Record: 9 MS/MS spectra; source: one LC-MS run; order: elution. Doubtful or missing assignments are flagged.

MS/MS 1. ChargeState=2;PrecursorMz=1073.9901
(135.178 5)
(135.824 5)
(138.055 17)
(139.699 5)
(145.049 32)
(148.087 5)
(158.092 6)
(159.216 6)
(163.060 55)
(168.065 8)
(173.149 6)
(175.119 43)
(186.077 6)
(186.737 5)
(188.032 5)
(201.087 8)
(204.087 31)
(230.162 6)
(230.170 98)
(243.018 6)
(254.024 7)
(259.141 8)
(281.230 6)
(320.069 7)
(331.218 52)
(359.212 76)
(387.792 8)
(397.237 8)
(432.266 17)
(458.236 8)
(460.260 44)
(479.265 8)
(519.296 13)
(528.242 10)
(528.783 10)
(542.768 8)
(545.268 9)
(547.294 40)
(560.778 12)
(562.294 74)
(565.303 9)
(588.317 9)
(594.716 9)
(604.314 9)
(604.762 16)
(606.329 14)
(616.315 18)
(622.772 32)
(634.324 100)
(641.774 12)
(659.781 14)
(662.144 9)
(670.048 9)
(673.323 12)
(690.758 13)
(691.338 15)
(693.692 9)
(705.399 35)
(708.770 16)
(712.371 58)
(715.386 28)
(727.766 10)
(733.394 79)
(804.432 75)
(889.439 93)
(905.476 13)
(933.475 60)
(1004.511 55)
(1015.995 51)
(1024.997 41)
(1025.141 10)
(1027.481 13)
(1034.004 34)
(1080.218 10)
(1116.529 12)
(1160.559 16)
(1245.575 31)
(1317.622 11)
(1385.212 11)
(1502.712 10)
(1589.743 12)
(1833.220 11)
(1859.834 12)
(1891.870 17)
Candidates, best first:
#1 [TMT6plex]-ETSSVAEASS[Phospho]PTESQATR	90%
#2 [TMT6plex]-ETSSVAEAS[Phospho]SPTESQATR	10%
Modified residues: a TMT 6/10/11-plex tag on the N-terminus and phosphorylation on S10; Calculated monoisotopic mass: 2145.9630 Da
Peak annotations (best match):
158.092 → y1-NH3
175.119 → y1
201.087 → int(AE)
230.170 → cleaved tag
259.141 → y2-NH3
331.218 → a1
359.212 → b1
432.266 → a2
458.236 → y4-NH3
460.260 → b2
519.296 → a3
545.268 → y5-NH3
547.294 → b3
562.294 → y5
606.329 → a4
616.315 → b4-H2O
634.324 → b4
673.323 → y6-H2O
691.338 → y6
705.399 → a5
715.386 → b5-H2O
733.394 → b5
804.432 → b6
889.439 → y8
905.476 → a7
933.475 → b7
1004.511 → b8
1024.997 → p-H3PO4²⁺
1116.529 → y11-H3PO4
1160.559 → b10-H3PO4
1245.575 → y12-H3PO4
1502.712 → y15-H3PO4
1589.743 → y16-H3PO4

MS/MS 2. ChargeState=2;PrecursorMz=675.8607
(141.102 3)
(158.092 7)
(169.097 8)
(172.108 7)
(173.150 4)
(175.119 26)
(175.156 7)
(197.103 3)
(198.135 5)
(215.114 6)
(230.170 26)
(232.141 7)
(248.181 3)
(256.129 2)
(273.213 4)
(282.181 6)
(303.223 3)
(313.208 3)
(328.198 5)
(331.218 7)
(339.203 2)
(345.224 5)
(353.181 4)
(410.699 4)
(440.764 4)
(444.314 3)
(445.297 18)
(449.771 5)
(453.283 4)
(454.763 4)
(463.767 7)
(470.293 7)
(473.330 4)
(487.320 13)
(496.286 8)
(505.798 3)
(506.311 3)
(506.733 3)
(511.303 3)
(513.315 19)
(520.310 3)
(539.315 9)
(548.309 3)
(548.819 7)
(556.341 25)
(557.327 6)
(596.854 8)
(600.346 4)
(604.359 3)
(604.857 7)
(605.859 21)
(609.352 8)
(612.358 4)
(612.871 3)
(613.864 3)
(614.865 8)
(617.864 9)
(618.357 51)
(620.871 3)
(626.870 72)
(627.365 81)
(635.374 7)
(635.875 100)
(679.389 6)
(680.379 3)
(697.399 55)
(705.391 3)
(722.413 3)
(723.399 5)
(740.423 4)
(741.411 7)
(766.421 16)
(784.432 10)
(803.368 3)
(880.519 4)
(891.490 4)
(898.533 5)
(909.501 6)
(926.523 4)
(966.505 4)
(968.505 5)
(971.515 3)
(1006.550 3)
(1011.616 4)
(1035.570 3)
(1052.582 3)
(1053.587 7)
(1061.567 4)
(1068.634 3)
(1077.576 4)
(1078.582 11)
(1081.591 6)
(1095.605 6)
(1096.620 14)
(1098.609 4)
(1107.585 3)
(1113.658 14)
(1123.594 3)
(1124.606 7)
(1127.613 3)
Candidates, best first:
#1 [TMT6plex]-TRS[Phospho]PSPALGR	99%
Modified residues: a TMT 6/10/11-plex tag on the N-terminus and phosphorylation on S3; Calculated monoisotopic mass: 1349.7020 Da
Peak annotations:
158.092 → y1-NH3
175.119 → y1
215.114 → y2-NH3
230.170 → cleaved tag
232.141 → y2
256.129 → int(SPA)
282.181 → int(PAL)
303.223 → a1
328.198 → y3-NH3
331.218 → b1
339.203 → int(PALG)
345.224 → y3
353.181 → int(PSPA)
410.699 → b5-H2O²⁺
454.763 → b7-H3PO4²⁺
470.293 → b2-NH3
487.320 → b2
496.286 → y5-NH3
511.303 → b8-H3PO4²⁺
513.315 → y5
556.341 → b3-H3PO4
600.346 → y6
626.870 → p-H3PO4²⁺
679.389 → y7-H2O
680.379 → y7-NH3
697.399 → y7
740.423 → b5-H3PO4
766.421 → y8-H3PO4

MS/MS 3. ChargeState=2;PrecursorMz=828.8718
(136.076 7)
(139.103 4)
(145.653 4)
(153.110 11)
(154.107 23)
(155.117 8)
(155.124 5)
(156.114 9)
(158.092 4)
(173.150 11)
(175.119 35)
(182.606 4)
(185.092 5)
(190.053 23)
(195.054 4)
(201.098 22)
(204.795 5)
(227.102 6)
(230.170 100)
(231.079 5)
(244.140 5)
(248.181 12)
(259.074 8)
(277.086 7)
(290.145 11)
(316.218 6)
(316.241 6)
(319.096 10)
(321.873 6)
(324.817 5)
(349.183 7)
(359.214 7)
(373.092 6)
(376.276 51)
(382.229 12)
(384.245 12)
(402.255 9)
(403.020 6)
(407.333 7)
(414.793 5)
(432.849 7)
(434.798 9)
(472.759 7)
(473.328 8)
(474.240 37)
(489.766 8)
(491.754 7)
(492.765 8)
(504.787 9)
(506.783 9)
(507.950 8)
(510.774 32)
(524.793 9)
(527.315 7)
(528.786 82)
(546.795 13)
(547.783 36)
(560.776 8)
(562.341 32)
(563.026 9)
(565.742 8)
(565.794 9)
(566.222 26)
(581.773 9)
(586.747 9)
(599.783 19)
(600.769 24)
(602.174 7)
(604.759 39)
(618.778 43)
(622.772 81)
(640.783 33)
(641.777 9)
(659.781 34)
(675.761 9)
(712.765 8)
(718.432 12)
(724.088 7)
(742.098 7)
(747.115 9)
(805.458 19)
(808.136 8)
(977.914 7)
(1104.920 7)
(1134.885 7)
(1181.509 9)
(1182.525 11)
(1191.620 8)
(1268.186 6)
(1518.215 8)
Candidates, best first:
#1 [Acetyl]-M[Oxidation]EM[Oxidation]EEGASGVGEK[TMT6plex]	90%
Modified residues: acetylation on the N-terminus, oxidation on M1, oxidation on M3 and a TMT 6/10/11-plex tag on K13; Calculated monoisotopic mass: 1655.7221 Da
Peak annotations:
190.053 → b1
230.170 → cleaved tag
319.096 → b2
376.276 → y1
562.341 → y3
718.432 → y5
805.458 → y6

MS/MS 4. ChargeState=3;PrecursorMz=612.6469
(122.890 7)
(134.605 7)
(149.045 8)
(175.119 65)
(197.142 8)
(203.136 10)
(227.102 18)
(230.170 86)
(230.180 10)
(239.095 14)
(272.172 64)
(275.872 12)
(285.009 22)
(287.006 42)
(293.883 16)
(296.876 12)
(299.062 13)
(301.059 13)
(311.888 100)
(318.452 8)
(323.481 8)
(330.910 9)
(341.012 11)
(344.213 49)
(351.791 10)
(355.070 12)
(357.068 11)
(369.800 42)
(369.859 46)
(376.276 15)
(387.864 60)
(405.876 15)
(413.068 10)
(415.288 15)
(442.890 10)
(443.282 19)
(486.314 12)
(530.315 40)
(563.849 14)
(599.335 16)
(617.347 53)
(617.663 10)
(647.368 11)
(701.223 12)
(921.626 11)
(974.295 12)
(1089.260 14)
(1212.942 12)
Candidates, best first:
#1 [TMT6plex]-NVSSPSPEISRT[Phospho]PR	65%
#2 [TMT6plex]-NVSSPS[Phospho]PEISRTPR	15%
#3 [TMT6plex]-NVSSPSPEIS[Phospho]RTPR	10%
Peak annotations (best match):
175.119 → y1
230.170 → cleaved tag
272.172 → y2
344.213 → b1
415.288 → a2
443.282 → b2
530.315 → b3
599.335 → b4-H2O
617.347 → b4

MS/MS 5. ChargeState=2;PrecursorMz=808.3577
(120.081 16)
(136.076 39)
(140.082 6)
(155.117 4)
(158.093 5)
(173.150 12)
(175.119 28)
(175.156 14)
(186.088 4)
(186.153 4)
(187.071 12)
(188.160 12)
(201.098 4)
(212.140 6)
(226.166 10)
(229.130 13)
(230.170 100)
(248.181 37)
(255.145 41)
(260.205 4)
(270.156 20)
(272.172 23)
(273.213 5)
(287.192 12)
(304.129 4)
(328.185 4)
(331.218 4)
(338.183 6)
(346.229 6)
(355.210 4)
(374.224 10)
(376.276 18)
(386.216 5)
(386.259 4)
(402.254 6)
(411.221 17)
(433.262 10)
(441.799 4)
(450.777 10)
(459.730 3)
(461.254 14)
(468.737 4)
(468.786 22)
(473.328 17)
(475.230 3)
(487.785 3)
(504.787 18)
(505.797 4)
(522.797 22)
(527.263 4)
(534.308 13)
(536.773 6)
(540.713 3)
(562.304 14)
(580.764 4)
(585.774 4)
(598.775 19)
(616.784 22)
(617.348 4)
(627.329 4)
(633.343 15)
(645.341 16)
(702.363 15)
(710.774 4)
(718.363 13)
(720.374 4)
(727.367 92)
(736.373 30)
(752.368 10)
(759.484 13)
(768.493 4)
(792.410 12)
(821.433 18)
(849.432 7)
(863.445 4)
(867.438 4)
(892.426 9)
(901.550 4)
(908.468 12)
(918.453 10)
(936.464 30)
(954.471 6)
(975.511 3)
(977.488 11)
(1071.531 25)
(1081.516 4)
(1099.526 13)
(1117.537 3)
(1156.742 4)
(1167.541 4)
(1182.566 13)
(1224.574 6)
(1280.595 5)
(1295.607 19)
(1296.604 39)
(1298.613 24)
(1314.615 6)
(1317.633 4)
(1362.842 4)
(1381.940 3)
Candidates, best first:
#1 [TMT6plex]-GSSTASFS[Phospho]YM[Oxidation]PR	80%
#2 [TMT6plex]-GSSTASFSY[Phospho]M[Oxidation]PR	20%
Peak annotations (best match):
120.081 → imm(F)
136.076 → imm(Y)
158.093 → y1-NH3
175.119 → y1
230.170 → cleaved tag
255.145 → y2-NH3
272.172 → y2
287.192 → b1
346.229 → a2
355.210 → y3-CH4SO
374.224 → b2
433.262 → a3
461.254 → b3
534.308 → a4
562.304 → b4
633.343 → b5
702.363 → b6-H2O
720.374 → b6
849.432 → b7-H2O
867.438 → b7
936.464 → b8-H3PO4
1099.526 → b9-H3PO4

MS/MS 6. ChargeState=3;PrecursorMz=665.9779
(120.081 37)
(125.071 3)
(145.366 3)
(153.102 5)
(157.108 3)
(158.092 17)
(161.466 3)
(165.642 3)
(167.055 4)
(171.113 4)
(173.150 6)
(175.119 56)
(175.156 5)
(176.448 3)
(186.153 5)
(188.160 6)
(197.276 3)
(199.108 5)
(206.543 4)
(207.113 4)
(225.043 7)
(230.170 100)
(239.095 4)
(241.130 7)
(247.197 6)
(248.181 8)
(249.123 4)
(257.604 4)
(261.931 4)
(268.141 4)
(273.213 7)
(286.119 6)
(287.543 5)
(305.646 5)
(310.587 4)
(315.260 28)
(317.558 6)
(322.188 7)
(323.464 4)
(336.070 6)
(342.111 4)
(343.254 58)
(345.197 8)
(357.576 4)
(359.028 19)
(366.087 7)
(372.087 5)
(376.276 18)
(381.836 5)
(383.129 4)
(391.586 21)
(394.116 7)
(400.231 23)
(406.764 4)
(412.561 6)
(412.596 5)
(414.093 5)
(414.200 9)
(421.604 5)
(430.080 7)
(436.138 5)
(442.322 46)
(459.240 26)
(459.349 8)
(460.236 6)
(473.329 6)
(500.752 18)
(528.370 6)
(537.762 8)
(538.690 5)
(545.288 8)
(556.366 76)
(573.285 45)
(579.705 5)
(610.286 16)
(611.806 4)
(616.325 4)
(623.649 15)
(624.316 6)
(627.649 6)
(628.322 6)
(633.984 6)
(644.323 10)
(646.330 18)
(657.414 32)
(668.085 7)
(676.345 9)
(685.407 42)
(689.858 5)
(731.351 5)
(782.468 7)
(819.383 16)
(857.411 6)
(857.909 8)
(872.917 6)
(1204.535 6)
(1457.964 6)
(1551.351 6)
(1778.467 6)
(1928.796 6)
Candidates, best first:
#1 [TMT6plex]-DNNASSFTRPTS[Phospho]SFR	40%
#2 [TMT6plex]-DNNASSFTRPT[Phospho]SSFR	30%
#3 [TMT6plex]-DNNASSFTRPTSS[Phospho]FR	25%
Peak annotations (best match):
120.081 → imm(F)
157.108 → y1-H2O
158.092 → y1-NH3
175.119 → y1
230.170 → cleaved tag
322.188 → y2
345.197 → b1
459.240 → b2
545.288 → a3
573.285 → b3
611.806 → b9²⁺
616.325 → a4
644.323 → b4
676.345 → y6-H3PO4
731.351 → b5

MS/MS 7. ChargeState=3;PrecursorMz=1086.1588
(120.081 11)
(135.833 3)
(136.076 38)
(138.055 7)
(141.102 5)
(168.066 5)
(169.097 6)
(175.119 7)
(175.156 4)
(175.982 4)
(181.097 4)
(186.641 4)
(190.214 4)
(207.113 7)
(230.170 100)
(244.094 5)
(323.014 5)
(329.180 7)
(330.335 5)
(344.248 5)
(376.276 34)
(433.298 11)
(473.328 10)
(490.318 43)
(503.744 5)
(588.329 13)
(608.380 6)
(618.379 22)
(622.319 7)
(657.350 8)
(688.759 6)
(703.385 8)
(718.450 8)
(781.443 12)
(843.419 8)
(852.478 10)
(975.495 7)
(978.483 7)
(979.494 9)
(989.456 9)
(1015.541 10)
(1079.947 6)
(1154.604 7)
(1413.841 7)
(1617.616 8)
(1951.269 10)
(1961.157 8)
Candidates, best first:
#1 [TMT6plex]-RSDS[Phospho]GEYPAFEDSYGDGVYAYQGGK[TMT6plex]	85%
Modified residues: a TMT 6/10/11-plex tag on the N-terminus, phosphorylation on S4 and a TMT 6/10/11-plex tag on K25; Calculated monoisotopic mass: 3255.4440 Da
Peak annotations:
120.081 → imm(F)
136.076 → imm(Y)
141.102 → int(PA-CO)
169.097 → int(PA)
230.170 → cleaved tag
329.180 → b4-H3PO4²⁺
376.276 → y1
433.298 → y2
490.318 → y3
503.744 → b7-H3PO4²⁺
588.329 → b3
618.379 → y4
657.350 → b4-H3PO4
781.443 → y5
843.419 → b6-H3PO4
852.478 → y6
1015.541 → y7
1154.604 → y9-NH3

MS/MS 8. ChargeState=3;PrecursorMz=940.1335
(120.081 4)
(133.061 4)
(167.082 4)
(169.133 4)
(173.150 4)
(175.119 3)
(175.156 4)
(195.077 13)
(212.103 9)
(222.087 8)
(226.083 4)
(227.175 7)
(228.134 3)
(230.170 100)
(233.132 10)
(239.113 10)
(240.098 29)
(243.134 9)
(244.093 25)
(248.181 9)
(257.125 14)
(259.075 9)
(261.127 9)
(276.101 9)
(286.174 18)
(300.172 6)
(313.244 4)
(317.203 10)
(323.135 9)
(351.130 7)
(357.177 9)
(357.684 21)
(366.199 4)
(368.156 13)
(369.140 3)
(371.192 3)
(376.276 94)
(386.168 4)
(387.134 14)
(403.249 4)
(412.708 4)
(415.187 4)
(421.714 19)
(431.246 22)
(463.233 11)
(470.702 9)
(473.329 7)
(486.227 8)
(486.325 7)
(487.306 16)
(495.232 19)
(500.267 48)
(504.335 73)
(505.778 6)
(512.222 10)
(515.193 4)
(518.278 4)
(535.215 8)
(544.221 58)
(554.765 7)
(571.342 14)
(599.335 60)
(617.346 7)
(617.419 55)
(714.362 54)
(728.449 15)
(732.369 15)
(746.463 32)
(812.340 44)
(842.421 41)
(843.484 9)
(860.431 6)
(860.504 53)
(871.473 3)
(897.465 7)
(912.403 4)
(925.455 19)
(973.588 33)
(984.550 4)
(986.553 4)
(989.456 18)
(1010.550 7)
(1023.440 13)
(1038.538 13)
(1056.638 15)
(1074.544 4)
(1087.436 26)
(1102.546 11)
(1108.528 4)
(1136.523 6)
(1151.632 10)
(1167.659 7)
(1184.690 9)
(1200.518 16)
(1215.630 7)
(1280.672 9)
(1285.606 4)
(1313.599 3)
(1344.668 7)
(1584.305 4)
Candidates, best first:
#1 [TMT6plex]-SNS[Phospho]VDQM[Oxidation]LLEQQM[Oxidation]LNELQK[TMT6plex]	99%
Modified residues: a TMT 6/10/11-plex tag on the N-terminus, phosphorylation on S3, oxidation on M7, oxidation on M13 and a TMT 6/10/11-plex tag on K19; Calculated monoisotopic mass: 2817.3695 Da
Peak annotations:
227.175 → int(LL)
228.134 → int(LN)
230.170 → cleaved tag
233.132 → int(M[Oxidation]L-CO)
243.134 → int(LE)
244.093 → int(DQ)
257.125 → int(QQ)
261.127 → int(M[Oxidation]L)
276.101 → int(QM[Oxidation])
317.203 → b1
357.177 → int(LNE)
368.156 → int(EQQ-H2O)
371.192 → int(LEQ)
376.276 → y1
386.168 → int(EQQ)
403.249 → a2
431.246 → b2
486.325 → y2-H2O
500.267 → b3-H3PO4
504.335 → y2
599.335 → b4-H3PO4
617.419 → y3
714.362 → b5-H3PO4
728.449 → y4-H2O
746.463 → y4
812.340 → b5
842.421 → b6-H3PO4
843.484 → y5-NH3
860.504 → y5
973.588 → y6
989.456 → b7-H3PO4
1023.440 → b7-CH4SO
1087.436 → b7
1102.546 → b8-H3PO4
1136.523 → b8-CH4SO
1184.690 → y8-CH4SO
1200.518 → b8
1215.630 → b9-H3PO4
1285.606 → a9
1313.599 → b9
1344.668 → b10-H3PO4

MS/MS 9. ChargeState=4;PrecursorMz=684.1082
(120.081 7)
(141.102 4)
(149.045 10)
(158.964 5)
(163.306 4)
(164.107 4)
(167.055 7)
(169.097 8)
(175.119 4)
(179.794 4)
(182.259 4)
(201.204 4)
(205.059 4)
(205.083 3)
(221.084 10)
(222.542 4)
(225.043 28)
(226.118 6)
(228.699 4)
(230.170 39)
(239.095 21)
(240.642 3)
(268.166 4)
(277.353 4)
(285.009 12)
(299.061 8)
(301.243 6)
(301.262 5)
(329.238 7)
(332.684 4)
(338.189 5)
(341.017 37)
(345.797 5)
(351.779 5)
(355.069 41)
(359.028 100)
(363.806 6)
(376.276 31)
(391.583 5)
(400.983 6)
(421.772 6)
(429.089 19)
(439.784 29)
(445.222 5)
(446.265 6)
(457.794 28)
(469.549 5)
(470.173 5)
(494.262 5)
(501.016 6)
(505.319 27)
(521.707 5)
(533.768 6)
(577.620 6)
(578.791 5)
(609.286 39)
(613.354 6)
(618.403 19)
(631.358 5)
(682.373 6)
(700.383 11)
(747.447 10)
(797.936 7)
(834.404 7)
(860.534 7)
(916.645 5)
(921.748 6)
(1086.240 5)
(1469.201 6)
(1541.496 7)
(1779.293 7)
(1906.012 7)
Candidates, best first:
#1 [TMT6plex]-VSSQS[Phospho]IEPPAVEDPQIELEK[TMT6plex]	80%
#2 [TMT6plex]-VSS[Phospho]QSIEPPAVEDPQIELEK[TMT6plex]	5%
Peak annotations (best match):
230.170 → cleaved tag
301.243 → a1
329.238 → b1
376.276 → y1
505.319 → y2
613.354 → b4-H2O
618.403 → y3
631.358 → b4
700.383 → b5-H3PO4
747.447 → y4
860.534 → y5

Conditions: The sample originates from Arabidopsis thaliana. Sample conditions: material: leaf thylakoid membrane; extract: phosphopeptides (Fe3+-NTA IMAC enrichment); fraction: 03. Enzyme: trypsin. The peptides were measured on Q Exactive.